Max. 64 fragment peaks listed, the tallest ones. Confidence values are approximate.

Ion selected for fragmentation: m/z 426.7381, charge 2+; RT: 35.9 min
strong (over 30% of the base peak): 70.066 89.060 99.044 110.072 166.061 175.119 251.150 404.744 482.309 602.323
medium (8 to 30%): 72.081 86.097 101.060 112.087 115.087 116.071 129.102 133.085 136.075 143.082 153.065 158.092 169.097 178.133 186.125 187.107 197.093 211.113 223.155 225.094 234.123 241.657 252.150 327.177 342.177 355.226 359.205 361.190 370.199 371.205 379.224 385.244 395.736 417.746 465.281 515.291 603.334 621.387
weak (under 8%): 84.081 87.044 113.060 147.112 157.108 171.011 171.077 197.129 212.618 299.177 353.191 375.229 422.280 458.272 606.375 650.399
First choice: LHSGVPSR (confident)
PTMs: none
Molecular formula: C36H61N13O11
Intensity explained: 38%
Backbone bonds with an ion: 6 of 7
Neutral mass: 851.462 Da
Residues whose order the peaks leave open: P6-S7
Fragment assignments:
imm. P 70.07
imm. V 72.08
imm. L/I 86.10
imm. H 110.07
imm. R-NH3 112.09
y1-H2O 157.11
y1-NH3 158.09
y1 175.12
a2 223.16
b2 251.15
y3-NH3 342.18
y3 359.21
y7-H2O++ 361.19
y7++ 370.20
y4 458.27
y5 515.29
y6 602.32

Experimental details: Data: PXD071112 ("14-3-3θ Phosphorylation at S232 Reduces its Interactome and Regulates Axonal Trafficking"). The origin of the sample is Mus musculus. Recorded for this sample: material: cerebral cortex; genotype: 14-3-3θ S232A knock-in; sex: female; time: 3 months of age; extract: anti-14-3-3θ immunoprecipitation. The protein sample was treated with trypsin for digestion. Spectra were acquired by HCD fragmentation; the instrument was LTQ Orbitrap Velos.